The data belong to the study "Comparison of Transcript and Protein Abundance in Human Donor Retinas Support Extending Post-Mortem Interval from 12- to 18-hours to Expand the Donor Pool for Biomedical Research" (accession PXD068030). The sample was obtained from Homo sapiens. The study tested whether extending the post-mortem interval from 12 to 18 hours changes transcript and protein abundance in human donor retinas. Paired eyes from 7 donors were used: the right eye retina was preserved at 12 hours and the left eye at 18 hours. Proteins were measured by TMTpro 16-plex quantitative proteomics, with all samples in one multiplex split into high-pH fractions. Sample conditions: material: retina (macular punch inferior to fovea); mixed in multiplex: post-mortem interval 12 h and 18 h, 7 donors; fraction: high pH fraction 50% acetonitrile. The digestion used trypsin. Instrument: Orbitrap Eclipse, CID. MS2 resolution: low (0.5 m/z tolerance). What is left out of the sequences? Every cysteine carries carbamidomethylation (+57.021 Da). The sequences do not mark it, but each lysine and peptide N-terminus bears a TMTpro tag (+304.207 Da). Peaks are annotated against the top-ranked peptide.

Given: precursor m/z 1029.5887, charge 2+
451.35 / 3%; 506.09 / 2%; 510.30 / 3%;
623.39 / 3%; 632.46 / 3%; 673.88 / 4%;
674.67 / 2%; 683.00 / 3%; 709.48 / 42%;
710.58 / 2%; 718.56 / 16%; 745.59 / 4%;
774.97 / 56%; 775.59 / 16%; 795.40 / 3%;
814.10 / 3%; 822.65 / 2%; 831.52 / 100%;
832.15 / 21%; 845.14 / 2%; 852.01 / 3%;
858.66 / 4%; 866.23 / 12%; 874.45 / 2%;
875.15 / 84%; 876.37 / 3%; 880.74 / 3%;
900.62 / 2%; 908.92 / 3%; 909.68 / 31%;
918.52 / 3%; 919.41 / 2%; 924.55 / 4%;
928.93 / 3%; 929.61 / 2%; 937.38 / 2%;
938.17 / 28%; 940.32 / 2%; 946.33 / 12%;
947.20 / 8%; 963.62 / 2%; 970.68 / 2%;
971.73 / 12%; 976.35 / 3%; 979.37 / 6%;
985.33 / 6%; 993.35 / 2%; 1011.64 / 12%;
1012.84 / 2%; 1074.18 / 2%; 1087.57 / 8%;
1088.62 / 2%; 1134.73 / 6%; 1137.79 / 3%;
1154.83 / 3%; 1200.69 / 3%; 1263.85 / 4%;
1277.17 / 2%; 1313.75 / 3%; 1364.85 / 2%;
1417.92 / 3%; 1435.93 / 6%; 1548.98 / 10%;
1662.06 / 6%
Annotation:
y5	510.30
y6 +L	623.39
y8 +TA	795.40
y9 +E	924.55
y10 +Y	1087.57
y11 +L	1200.69
y12 +L	1313.75
b3 +DLV	632.46
b4 +I	745.59
b5 +L	858.66
b6 +L	971.73
b7 +Y	1134.73
b8 +E	1263.85
b9 +T	1364.85
b10 +A	1435.93
b11 +L	1548.98
b12 +L	1662.06
b10-H2O	1417.92
y10 iso1	1088.62
Peptide matches: {"DLVILLYETALLSSGF": "good, 90%"}
PTMs: only the fixed ones
Molecular formula: C91[13C]7H157N17[15N]2O28
Theoretical neutral mass: 2057.1621 Da
Precursor mass error: +0.4 ppm
Bonds covered: 10 of 15
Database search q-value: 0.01
From protein: Heat shock protein HSP 90-alpha (HSP90AA1, P07900)
Termini: one end was not made by the enzyme
Order not shown by the fragments: D1-V3, S13-F16